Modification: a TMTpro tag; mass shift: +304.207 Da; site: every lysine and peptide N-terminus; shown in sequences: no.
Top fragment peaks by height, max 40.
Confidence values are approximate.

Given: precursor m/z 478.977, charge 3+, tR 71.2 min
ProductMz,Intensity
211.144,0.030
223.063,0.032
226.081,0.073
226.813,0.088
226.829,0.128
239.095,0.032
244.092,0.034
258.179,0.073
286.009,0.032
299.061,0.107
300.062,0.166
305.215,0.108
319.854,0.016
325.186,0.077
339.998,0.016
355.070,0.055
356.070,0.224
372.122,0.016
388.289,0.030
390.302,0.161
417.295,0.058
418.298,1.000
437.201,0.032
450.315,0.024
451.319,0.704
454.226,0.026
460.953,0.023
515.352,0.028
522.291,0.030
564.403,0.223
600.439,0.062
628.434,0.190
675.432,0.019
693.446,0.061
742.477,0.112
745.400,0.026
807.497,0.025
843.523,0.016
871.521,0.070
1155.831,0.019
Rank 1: IPLNEIK 0.50 or LPLNELK 0.50
I/L variants: identical fragment masses.
Neutral mass: 1433.909 Da
Explained peaks (best match):
418.298,b1
451.319,y1
564.403,y2
628.434,b3
390.302,a1
742.477,b4
305.215,cleaved tag
325.186,int PLN
226.081,int NE-H2O
871.521,b5
600.439,a3
693.446,y3
244.092,int NE
211.144,int PL
515.352,b2
454.226,int PLNE
675.432,y3-H2O
843.523,a5

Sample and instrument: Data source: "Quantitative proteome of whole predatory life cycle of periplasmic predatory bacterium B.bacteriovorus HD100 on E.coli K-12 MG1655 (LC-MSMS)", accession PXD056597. Sample source (organism): Bdellovibrio bacteriovorus HD100. Experimental condition: strain: HD100 and K-12 MG1655; material: cell pellet; genotype: wild type; medium: Ca/HEPES buffer. Digestion enzyme: trypsin. The data come from Orbitrap Fusion Lumos.